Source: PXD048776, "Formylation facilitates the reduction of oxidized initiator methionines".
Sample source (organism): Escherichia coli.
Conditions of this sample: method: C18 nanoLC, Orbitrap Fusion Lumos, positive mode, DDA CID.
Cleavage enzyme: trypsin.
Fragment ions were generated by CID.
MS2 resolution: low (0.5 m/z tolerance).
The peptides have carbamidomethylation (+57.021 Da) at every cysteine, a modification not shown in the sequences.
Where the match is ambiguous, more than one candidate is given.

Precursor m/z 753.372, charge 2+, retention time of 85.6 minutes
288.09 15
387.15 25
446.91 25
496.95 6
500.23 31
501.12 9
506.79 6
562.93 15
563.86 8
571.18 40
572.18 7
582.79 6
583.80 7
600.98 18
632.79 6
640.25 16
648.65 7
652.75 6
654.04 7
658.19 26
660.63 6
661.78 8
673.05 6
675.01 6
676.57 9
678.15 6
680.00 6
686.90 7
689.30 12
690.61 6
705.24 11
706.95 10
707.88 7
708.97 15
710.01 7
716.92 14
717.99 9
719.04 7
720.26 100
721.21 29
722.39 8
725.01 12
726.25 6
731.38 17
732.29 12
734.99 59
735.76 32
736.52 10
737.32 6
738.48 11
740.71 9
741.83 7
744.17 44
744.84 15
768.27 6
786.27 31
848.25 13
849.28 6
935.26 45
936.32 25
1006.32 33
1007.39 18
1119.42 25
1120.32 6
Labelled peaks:
720.26,y6
848.25,y7 +Q
935.26,y8 +S
1006.32,y9 +A
1119.42,y10 +L
288.09,b2 +(+26)-FN
387.15,b3 +V
500.23,b4 +L
571.18,b5 +A
658.19,b6 +S
786.27,b7 +Q
640.25,b6-H2O
768.27,b7-H2O
744.17,prec-H2O++
501.12,b4 M+1
572.18,b5 M+1
721.21,y6 M+1
849.28,y7 M+1
1007.39,y9 M+1
1120.32,y10 M+1
Suggested sequence: (+26)-FNVLASQPADFDR (confidence 0.85); or something unlisted (confidence 0.15)
Mods: an acetaldehyde adduct on the N-terminus
Bond coverage: 6 of 12
Protein: Ribose import binding protein RbsB (rbsB, P02925)
Residues the ladder does not order: F1-N2, P8-R13